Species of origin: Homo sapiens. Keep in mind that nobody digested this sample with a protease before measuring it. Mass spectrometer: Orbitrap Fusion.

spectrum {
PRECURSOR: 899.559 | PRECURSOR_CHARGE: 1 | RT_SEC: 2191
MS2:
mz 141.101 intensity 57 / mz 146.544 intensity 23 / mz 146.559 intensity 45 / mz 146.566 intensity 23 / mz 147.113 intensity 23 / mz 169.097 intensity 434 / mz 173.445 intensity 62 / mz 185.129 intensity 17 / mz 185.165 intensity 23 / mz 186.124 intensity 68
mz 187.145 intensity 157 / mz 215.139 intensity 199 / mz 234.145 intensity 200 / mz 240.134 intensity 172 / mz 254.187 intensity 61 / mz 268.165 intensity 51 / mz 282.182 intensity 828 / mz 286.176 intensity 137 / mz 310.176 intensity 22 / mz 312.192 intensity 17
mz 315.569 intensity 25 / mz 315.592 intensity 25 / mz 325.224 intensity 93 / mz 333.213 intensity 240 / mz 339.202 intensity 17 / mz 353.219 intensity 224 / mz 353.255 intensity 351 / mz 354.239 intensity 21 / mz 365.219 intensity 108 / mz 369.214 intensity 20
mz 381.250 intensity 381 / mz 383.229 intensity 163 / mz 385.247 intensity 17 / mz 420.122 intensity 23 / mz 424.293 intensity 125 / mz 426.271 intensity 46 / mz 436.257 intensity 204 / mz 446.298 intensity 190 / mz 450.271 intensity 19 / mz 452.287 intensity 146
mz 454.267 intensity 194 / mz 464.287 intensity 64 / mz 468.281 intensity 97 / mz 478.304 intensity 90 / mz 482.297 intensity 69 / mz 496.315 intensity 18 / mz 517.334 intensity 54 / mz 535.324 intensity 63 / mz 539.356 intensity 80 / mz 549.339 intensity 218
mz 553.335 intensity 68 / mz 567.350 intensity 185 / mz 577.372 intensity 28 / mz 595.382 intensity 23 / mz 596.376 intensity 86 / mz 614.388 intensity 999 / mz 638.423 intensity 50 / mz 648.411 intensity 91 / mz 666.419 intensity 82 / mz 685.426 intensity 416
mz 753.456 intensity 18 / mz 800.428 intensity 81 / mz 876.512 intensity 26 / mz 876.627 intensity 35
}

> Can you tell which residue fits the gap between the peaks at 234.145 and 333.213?
A difference of 99.068 is observed; it matches valine (V), residue mass 99.068.

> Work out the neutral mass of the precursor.
The value is 898.552 Da, the product of (m/z − 1.00728) and 1.

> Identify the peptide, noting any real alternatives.
TIAPALVSK
Match probability: 0.99
Other possibilities: none found

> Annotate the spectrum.
614.388 [y6], 282.182 [int IAP], 169.097 [int AP], 685.426 [y7], 381.250 [int PALV], 333.213 [y3], 353.219 [int IAPA], 549.339 [b6-H2O], 436.257 [b5-H2O], 234.145 [y2], 215.139 [b2], 454.267 [b5], 446.298 [y4], 567.350 [b6], 240.134 [int APA], 383.229 [b4], 187.145 [a2], 286.176 [b3], 365.219 [b4-H2O], 468.281 [int PALVS], 648.411 [b7-H2O], 596.376 [y6-H2O], 666.419 [b7], 539.356 [a6], 141.101 [int AP-CO], 517.334 [y5], 638.423 [a7], 426.271 [a5], 147.113 [y1], 753.456 [b8], 185.129 [int IA]

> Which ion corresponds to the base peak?
Ion: y6. m/z: 614.388. Corresponds to the last 6 residues (PALVSK), charge 1+.

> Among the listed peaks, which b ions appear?
b2, b3, b4, b5, b6, b7 and b8.